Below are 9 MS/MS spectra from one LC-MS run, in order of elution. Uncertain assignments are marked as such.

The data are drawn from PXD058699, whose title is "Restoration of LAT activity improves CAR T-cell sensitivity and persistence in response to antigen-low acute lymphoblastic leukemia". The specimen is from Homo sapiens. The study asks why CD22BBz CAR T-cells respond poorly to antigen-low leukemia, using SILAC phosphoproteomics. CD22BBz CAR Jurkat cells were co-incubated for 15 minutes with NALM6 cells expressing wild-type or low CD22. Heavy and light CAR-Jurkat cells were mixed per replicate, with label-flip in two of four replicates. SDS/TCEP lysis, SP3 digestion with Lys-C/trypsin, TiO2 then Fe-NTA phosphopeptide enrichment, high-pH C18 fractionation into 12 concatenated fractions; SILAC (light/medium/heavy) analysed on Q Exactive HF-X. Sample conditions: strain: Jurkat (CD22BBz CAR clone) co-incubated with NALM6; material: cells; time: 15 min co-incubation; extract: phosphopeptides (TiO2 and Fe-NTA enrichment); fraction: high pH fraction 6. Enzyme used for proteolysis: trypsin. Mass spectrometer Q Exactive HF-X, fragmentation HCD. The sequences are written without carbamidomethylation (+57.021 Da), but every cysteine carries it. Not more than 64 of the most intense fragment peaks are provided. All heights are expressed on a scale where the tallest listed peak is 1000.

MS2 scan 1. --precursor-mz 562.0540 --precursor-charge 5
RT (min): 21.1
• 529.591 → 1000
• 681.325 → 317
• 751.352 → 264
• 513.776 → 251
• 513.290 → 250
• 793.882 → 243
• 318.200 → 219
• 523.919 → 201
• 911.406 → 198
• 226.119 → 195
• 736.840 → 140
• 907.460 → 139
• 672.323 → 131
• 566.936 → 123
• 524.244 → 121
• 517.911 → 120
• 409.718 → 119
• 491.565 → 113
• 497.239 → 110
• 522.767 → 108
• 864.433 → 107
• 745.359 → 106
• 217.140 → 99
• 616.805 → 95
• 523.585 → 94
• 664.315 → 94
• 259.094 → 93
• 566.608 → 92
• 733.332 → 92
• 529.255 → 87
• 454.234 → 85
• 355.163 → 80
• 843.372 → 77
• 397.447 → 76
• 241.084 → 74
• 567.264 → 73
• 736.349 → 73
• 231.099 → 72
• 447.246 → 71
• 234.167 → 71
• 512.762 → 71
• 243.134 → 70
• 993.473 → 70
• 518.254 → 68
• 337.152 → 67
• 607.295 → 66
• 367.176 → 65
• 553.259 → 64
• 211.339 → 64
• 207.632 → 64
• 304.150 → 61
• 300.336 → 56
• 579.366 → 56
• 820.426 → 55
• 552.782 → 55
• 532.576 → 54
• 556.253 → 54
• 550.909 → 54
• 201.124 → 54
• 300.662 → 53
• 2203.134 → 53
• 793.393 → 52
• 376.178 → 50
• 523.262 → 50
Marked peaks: 217.140 = b2-NH3, 234.167 = b2, 304.150 = b5++, 318.200 = y2, 337.152 = internal EPQ-H2O, 355.163 = internal EPQ, 367.176 = b7-H2O++, 376.178 = b7++, 447.246 = y3, 454.234 = y8-H3PO4++, 497.239 = b9++, 522.767 = y9-H3PO4++, 553.259 = b10-NH3++, 579.366 = y4, 607.295 = b5, 616.805 = y11-H3PO4++, 664.315 = b6, 681.325 = y12-H3PO4++, 733.332 = b7-H2O, 745.359 = y13-H3PO4++, 751.352 = b7, 793.882 = y14-H3PO4++, 820.426 = y7-H3PO4, 843.372 = y6-H2O, 864.433 = b8, 907.460 = y8-H3PO4, 993.473 = b9
Candidates:
#1 AR(+6.02)PM(+15.99)EGSLEEPQETSHSGS(+79.97)DK(+4.03)EHR(+6.02): leaning, 80%
#2 AR(+6.02)PM(+15.99)EGSLEEPQETSHS(+79.97)GSDK(+4.03)EHR(+6.02): doubtful, 20%

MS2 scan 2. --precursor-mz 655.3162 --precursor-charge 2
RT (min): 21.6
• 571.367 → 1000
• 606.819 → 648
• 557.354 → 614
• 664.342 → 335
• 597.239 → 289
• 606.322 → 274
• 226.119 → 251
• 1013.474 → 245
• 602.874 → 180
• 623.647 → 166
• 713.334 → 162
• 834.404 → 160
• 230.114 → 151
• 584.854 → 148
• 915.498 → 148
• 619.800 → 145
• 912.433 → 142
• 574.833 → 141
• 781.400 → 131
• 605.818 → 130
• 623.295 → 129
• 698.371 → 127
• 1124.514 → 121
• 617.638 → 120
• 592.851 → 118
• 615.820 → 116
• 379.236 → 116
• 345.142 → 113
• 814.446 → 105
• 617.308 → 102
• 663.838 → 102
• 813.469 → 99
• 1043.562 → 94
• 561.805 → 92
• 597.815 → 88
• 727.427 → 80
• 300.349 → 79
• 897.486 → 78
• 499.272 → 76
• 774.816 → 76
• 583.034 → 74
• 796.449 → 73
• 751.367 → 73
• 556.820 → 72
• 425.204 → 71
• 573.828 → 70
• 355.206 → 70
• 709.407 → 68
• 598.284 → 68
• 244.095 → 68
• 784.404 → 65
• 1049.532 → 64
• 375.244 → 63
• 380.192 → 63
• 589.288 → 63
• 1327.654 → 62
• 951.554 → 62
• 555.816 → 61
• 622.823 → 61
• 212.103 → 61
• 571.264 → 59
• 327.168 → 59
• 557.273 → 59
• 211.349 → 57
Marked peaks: 327.168 = internal PQT, 380.192 = b4-H2O, 571.264 = y10++, 571.367 = y5, 606.322 = p-H3PO4++, 619.800 = y11++, 727.427 = y7-H3PO4, 814.446 = y8-H3PO4, 912.433 = y8, 915.498 = y9-H3PO4, 1013.474 = y9, 1043.562 = y10-H3PO4, 1124.514 = y10-NH3
Candidates:
#1 APQTSSS(+79.97)PPPVR(+6.02): leaning, 65%
#2 APQTSS(+79.97)SPPPVR(+6.02): doubtful, 20%

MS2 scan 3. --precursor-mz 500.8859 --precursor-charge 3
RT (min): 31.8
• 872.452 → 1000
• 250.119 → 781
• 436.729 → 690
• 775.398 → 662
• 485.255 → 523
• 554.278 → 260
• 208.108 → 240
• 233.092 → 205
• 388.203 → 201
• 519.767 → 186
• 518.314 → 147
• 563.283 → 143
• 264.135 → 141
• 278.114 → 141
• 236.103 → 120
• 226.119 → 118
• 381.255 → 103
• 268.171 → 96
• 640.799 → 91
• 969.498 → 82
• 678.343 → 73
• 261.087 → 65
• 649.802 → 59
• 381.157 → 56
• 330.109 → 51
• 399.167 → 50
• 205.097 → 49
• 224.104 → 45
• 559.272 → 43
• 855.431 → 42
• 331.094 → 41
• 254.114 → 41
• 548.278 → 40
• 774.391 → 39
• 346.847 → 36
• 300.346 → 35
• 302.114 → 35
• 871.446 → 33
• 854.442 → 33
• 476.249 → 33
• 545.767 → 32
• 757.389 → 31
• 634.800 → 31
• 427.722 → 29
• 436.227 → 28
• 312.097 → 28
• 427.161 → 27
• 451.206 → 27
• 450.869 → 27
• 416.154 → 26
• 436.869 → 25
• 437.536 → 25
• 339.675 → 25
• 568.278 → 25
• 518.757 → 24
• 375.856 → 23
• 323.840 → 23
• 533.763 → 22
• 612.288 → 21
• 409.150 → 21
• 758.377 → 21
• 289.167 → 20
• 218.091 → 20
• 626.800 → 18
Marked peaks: 250.119 = a2, 261.087 = b2-NH3, 268.171 = y2, 278.114 = b2, 339.675 = y5++, 381.255 = y3, 388.203 = y6++, 427.722 = y7-H2O++, 436.729 = y7++, 476.249 = y8-H2O++, 485.255 = y8++, 518.314 = y4, 519.767 = y9-H3PO4++, 563.283 = y10-H3PO4++, 678.343 = y5, 757.389 = y6-H2O, 758.377 = y6-NH3, 775.398 = y6, 854.442 = y7-H2O, 855.431 = y7-NH3, 872.452 = y7, 969.498 = y8
Candidates:
#1 NYSS(+79.97)PPPCHLSR(+6.02): fairly confident, 95%
Error: +2.3 ppm | Bond coverage: 8 of 11

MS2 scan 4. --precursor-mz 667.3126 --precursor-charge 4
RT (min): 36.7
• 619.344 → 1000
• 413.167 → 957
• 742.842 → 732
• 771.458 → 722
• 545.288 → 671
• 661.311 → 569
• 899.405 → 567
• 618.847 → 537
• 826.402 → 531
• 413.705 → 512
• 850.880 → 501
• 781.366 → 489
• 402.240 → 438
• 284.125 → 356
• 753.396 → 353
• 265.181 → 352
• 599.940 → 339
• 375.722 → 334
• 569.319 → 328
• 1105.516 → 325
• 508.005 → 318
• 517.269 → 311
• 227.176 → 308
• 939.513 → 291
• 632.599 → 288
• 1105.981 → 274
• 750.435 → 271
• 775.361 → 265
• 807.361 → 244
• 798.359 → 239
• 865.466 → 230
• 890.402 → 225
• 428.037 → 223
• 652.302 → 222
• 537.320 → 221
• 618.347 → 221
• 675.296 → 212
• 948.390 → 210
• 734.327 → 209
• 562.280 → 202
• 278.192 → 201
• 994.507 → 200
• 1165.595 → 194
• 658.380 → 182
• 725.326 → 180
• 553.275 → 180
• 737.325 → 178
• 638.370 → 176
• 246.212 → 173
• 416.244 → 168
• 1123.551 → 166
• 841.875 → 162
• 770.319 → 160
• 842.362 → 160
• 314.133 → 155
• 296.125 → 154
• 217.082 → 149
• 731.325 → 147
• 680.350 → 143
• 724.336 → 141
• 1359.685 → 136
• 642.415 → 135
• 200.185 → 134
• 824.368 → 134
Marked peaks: 227.176 = b2, 265.181 = y2, 284.125 = internal PGE, 296.125 = internal EPS-H2O, 314.133 = internal EPS, 375.722 = y6++, 402.240 = y3, 413.167 = internal PGEE, 416.244 = internal K(+4.03)PGE, 517.269 = y4, 553.275 = y9-H2O++, 562.280 = y9++, 632.599 = y15+++, 642.415 = b6, 661.311 = y11-H3PO4++, 742.842 = y12-H3PO4++, 750.435 = y6, 771.458 = b7, 807.361 = y13-H3PO4++, 850.880 = y14-H3PO4++, 865.466 = y7, 899.405 = y15-H3PO4++, 948.390 = y15++, 994.507 = y8, 1123.551 = y9
Candidates:
#1 LLK(+4.03)PGEEPSEYT(+79.97)DEEDTK(+4.03)DHNK(+4.03): confident, 98%
Error: +1.0 ppm | Bond coverage: 10 of 21

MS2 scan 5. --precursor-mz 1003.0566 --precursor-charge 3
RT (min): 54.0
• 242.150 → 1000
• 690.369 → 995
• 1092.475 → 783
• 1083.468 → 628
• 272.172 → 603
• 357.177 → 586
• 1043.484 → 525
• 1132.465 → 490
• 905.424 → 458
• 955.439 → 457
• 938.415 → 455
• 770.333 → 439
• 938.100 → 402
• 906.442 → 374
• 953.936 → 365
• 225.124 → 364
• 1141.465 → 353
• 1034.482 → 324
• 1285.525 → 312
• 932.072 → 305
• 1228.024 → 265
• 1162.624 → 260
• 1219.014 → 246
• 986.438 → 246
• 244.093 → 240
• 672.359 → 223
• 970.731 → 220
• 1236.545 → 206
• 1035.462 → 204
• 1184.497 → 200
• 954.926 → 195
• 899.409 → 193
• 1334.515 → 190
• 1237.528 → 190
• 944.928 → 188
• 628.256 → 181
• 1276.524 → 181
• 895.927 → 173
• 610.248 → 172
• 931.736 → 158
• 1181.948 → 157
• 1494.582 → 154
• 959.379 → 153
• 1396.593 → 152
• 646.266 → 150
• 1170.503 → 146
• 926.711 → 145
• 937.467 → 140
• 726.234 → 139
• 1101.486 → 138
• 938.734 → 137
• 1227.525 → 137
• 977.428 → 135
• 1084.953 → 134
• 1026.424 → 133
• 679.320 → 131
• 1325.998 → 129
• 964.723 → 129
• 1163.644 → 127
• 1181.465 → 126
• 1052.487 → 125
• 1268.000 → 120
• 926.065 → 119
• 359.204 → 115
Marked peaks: 225.124 = b2-NH3, 242.150 = b2, 272.172 = y2, 357.177 = b3, 359.204 = y3, 628.256 = b6-H3PO4, 672.359 = y6-H2O, 679.320 = y12++, 690.369 = y6, 726.234 = b6, 895.927 = y17-H3PO4++, 986.438 = y18-H3PO4++, 1026.424 = y18-H2O++, 1092.475 = y20-H3PO4++, 1132.465 = y20-H2O++, 1141.465 = y20++, 1325.998 = y23++, 1334.515 = y24-H3PO4++
Candidates:
#1 LQDSS(+79.97)DPDT(+79.97)GSEEEGSSRLS(+79.97)PPHSPR: doubtful, 30%
#2 LQDS(+79.97)SDPDT(+79.97)GSEEEGSSRLS(+79.97)PPHSPR: doubtful, 25%
#3 LQDSS(+79.97)DPDT(+79.97)GSEEEGSSRLSPPHS(+79.97)PR: doubtful, 10%
#4 LQDS(+79.97)SDPDT(+79.97)GSEEEGSSRLSPPHS(+79.97)PR: doubtful, 5%

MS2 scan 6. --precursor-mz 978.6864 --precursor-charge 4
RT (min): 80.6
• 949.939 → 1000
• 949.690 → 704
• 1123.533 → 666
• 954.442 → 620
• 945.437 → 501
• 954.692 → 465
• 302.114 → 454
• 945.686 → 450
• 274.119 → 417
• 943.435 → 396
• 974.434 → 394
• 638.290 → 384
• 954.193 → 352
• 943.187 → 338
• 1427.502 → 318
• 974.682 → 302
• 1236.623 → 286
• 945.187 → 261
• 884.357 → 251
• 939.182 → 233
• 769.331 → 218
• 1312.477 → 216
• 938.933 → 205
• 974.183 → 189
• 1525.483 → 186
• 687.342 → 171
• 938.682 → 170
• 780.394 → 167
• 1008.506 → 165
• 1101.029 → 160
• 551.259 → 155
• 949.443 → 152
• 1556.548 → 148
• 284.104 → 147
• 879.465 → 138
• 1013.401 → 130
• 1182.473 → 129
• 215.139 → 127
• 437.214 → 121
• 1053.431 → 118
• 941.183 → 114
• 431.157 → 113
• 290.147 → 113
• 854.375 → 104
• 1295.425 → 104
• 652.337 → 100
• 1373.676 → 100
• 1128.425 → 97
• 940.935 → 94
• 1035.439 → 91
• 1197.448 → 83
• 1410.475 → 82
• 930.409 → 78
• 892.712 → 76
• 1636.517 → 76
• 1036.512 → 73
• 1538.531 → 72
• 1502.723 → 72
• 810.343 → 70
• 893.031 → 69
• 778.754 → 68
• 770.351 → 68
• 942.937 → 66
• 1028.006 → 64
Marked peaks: 215.139 = a2, 652.337 = y5, 687.342 = y11++, 780.394 = y6, 810.343 = b7, 879.465 = y7, 892.712 = b23+++, 930.409 = b24+++, 954.193 = p-H3PO4++++, 954.442 = p-H3PO4++++ iso1, 954.692 = p-H3PO4++++ iso2, 974.183 = p-H2O++++, 974.434 = p-NH3++++, 974.682 = p-NH3++++ iso1, 1008.506 = y8, 1028.006 = y17-NH3++, 1036.512 = y17++, 1053.431 = b10, 1101.029 = y18++, 1123.533 = y9, 1182.473 = b11, 1236.623 = y10, 1373.676 = y11, 1502.723 = y12
Candidates:
#1 ELNSNHDGADETS(+79.97)EK(+4.03)EQQEAIEHIDEVQNEIDR(+6.02): tentative, 60%
#2 ELNSNHDGADET(+79.97)SEK(+4.03)EQQEAIEHIDEVQNEIDR(+6.02): doubtful, 25%

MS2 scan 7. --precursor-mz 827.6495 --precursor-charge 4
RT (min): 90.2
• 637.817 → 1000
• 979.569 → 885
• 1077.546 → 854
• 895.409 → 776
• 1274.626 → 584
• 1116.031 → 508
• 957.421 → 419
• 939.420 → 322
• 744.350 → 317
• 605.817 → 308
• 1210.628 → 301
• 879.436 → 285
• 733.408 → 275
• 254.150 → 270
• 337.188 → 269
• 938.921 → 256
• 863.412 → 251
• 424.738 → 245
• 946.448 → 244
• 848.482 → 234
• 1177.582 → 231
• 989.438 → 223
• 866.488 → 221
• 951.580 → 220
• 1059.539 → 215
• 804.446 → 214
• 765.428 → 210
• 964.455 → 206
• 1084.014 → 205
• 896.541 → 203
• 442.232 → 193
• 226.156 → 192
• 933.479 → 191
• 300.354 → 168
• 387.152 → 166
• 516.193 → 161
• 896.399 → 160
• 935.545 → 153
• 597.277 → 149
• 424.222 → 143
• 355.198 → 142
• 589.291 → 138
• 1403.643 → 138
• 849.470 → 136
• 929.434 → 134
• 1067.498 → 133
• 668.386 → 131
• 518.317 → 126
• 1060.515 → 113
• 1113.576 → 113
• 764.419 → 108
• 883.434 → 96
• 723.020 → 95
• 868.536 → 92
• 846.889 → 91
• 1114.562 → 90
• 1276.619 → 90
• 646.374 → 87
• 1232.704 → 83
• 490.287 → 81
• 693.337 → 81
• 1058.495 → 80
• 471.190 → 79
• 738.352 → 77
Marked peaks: 254.150 = internal PGV, 355.198 = internal PGVT, 387.152 = internal PSSD, 442.232 = internal PGVTS, 471.190 = internal EPPM(+15.99), 490.287 = b9-H3PO4++, 516.193 = internal PSSDE, 518.317 = y4, 589.291 = y10++, 597.277 = y16+++, 605.817 = y11-CH4SO++, 637.817 = y11++, 646.374 = y5, 668.386 = b6-H3PO4, 693.337 = y12-H2O++, 733.408 = y6, 744.350 = y21+++, 765.428 = b7-H3PO4, 804.446 = y7, 846.889 = y15++, 863.412 = b7, 866.488 = b8-H3PO4, 895.409 = y16++, 933.479 = y8, 938.921 = y17++, 939.420 = y17++ iso1, 946.448 = b8-H2O, 964.455 = b8, 979.569 = b9-H3PO4, 989.438 = y18++, 1058.495 = y20-H2O++, 1059.539 = b9-H2O, 1060.515 = b9-NH3, 1067.498 = y20++, 1077.546 = b9, 1113.576 = y10-CH4SO, 1116.031 = y21++, 1177.582 = y10, 1210.628 = y11-CH4SO, 1232.704 = b12-H3PO4, 1274.626 = y11
Candidates:
#1 T(+79.97)PPR(+6.02)DLPTIPGVTSPSSDEPPM(+15.99)EASQSHLR(+6.02): confident, 99%
Error: +1.8 ppm | Bond coverage: 15 of 29

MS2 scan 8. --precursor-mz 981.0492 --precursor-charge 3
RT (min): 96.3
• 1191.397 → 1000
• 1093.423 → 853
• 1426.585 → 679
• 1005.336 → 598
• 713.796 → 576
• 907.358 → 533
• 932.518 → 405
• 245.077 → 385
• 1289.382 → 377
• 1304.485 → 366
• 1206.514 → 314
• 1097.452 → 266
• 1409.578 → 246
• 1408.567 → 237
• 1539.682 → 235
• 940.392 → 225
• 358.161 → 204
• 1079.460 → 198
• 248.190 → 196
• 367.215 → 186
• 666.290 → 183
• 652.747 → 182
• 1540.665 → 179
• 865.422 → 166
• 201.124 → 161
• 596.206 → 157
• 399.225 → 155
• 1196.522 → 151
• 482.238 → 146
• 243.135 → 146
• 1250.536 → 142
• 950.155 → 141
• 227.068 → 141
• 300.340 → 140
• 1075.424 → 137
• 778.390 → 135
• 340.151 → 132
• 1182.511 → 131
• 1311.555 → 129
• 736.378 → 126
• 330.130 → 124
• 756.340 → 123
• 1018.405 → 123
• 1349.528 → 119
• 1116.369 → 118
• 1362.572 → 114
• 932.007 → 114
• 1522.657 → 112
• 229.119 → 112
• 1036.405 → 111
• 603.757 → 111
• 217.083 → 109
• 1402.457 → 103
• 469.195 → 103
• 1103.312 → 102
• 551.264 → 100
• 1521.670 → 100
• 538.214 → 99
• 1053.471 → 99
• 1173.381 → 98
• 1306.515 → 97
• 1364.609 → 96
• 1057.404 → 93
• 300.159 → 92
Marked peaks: 201.124 = internal DL-CO, 217.083 = a2, 227.068 = b2-H2O, 229.119 = internal DL, 243.135 = internal LE, 245.077 = b2, 330.130 = internal VDD, 340.151 = b3-H2O, 358.161 = b3, 367.215 = y3, 399.225 = internal DILG, 469.195 = b4-H2O, 482.238 = y4, 551.264 = y5-H3PO4, 596.206 = y11-H3PO4++, 652.747 = y12-H3PO4++, 666.290 = y6-H3PO4, 713.796 = b12++, 1005.336 = y9-H3PO4, 1079.460 = b9-H2O, 1097.452 = b9, 1103.312 = y9, 1191.397 = y11-H3PO4, 1196.522 = b10, 1289.382 = y11, 1304.485 = y12-H3PO4, 1311.555 = b11, 1402.457 = y12, 1408.567 = b12-H2O, 1409.578 = b12-NH3, 1426.585 = b12, 1521.670 = b13-H2O, 1522.657 = b13-NH3, 1539.682 = b13
Candidates:
#1 EDLESM(+15.99)DK(+4.03)EVDDILGEGS(+79.97)DDS(+79.97)DSEK(+4.03): confident, 98%
Error: +4.7 ppm | Bond coverage: 11 of 24

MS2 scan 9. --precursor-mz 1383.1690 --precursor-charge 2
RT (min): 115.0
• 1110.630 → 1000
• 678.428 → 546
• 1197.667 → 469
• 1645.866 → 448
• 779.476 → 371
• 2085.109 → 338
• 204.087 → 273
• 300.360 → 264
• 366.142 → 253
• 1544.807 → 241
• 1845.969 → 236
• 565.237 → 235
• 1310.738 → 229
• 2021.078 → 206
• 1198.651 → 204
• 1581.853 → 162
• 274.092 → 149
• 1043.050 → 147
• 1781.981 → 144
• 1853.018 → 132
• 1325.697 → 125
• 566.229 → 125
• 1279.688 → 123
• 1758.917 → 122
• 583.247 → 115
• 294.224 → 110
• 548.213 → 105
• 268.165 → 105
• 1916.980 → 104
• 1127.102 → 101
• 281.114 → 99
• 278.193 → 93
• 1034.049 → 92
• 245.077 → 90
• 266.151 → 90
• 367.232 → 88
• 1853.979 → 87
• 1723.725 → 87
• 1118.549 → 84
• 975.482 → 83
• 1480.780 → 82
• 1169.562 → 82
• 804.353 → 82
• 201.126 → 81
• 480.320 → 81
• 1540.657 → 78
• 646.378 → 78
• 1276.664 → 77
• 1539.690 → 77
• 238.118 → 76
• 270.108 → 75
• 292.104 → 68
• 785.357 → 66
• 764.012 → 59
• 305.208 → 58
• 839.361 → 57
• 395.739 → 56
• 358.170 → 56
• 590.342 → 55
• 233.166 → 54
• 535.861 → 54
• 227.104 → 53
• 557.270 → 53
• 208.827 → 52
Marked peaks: 201.126 = internal SI, 266.151 = internal PAP, 294.224 = y2, 480.320 = y4, 583.247 = b7-H3PO4, 678.428 = y6, 779.476 = y7, 1034.049 = y20-H2O++, 1043.050 = y20++, 1110.630 = y10, 1127.102 = y22++, 1197.667 = y11, 1310.738 = y12, 1544.807 = y14, 1581.853 = y15-CH4SO, 1645.866 = y15, 1758.917 = y16, 1781.981 = y17-CH4SO, 1845.969 = y17, 1853.018 = y18-CH4SO, 1916.980 = y18, 2085.109 = y20
Candidates:
#1 GNSSS(+79.97)PAPAASITSM(+15.99)LSPSFTPTSVIR(+6.02): leaning, 65%
#2 GNSS(+79.97)SPAPAASITSM(+15.99)LSPSFTPTSVIR(+6.02): doubtful, 20%
#3 GNS(+79.97)SSPAPAASITSM(+15.99)LSPSFTPTSVIR(+6.02): doubtful, 10%